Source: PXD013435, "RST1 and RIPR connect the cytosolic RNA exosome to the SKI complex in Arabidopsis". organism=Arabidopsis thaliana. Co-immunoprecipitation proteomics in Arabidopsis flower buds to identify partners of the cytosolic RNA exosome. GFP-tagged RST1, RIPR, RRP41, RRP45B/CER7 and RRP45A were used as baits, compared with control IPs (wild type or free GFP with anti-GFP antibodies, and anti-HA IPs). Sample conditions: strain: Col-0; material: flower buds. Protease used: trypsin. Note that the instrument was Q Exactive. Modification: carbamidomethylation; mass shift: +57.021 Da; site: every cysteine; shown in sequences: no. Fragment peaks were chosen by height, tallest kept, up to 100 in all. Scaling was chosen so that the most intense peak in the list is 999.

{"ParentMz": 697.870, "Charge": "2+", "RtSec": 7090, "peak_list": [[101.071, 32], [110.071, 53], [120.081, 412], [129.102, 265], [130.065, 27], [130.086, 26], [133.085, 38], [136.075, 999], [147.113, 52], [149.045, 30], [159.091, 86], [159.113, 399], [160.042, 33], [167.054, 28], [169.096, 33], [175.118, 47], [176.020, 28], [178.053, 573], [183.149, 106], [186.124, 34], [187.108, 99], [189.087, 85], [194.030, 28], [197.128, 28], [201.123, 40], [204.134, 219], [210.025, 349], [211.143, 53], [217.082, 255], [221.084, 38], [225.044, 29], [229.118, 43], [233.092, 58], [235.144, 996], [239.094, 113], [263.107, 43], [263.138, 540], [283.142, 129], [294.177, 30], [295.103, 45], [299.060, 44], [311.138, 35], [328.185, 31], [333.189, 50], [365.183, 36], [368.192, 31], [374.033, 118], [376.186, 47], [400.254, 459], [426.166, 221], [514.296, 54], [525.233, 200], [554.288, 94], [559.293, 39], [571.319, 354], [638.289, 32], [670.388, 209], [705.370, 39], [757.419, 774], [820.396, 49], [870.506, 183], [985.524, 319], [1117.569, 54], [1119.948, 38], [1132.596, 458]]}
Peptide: VYFDISVGNPVGK
ID confidence: firm, 99%
Next best: none
Formula: C65H99N15O19
Bond coverage: 10 of 12
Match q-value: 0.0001
Source protein: Photosynthetic NDH subunit of lumenal location 5, chloroplastic (PNSL5, Q9ASS6)
Protein positions: 92-104
Measured neutral mass: 1393.725 Da
Order not shown by the fragments: V1-Y2, P10-V11
Fragment matches: 120.081 (imm. F) | 129.102 (y1-18) | 130.086 (y1-17) | 136.075 (imm. Y) | 147.113 (y1) | 186.124 (y2-18) | 187.108 (y2-17) | 197.128 (int. PV) | 201.123 (int. IS) | 204.134 (y2) | 229.118 (int. DI) | 235.144 (a2) | 263.138 (b2) | 283.142 (int. YF-28) | 311.138 (int. YF) | 368.192 (int. VGNP) | 376.186 (int. FDI) | 400.254 (y4) | 426.166 (int. YFD) | 514.296 (y5) | 525.233 (b4) | 554.288 (y6-17) | 571.319 (y6) | 670.388 (y7) | 757.419 (y8) | 870.506 (y9) | 985.524 (y10) | 1132.596 (y11)